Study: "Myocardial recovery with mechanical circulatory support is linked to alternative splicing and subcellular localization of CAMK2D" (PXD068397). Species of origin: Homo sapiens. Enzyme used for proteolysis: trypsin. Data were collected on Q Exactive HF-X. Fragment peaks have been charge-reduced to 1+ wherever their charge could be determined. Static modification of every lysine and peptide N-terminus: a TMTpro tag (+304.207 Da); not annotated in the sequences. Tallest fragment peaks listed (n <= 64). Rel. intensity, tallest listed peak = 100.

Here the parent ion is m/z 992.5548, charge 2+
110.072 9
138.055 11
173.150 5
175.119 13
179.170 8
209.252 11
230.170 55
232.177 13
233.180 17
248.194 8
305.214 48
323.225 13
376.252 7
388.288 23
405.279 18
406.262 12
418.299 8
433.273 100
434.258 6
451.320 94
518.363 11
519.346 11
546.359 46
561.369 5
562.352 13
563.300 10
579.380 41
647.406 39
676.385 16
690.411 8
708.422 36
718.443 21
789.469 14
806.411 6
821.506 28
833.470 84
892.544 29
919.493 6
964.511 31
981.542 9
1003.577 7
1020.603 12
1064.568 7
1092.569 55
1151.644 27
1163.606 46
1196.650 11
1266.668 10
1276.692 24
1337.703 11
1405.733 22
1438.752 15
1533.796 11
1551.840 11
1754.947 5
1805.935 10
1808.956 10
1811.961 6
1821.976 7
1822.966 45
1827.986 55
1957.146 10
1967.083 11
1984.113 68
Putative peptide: QLTADMQALEQK
Reliability: firm, 99%
Mods: only the fixed ones
Monoisotopic mass: 1983.0956 Da
Error: -0.3 ppm
Backbone bonds with an ion: 11 of 11
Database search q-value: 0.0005
Measured neutral mass: 1983.095 Da
Order not shown by the fragments: none
Fragment annotation:
451.32 → y1
579.38 → y2
708.42 → y3
821.51 → y4
892.54 → y5
1020.60 → y6
1151.64 → y7
1266.67 → y8
1337.70 → y9
1438.75 → y10
1551.84 → y11
433.27 → b1
546.36 → b2
647.41 → b3
718.44 → b4
833.47 → b5
964.51 → b6
1092.57 → b7
1163.61 → b8
1276.69 → b9
1405.73 → b10
1533.80 → b11
561.37 → y2-H2O
562.35 → y2-NH3
690.41 → y3-H2O
1003.58 → y6-NH3
405.28 → a1
518.36 → a2
1064.57 → a7
1984.11 → p
305.21 → tag ion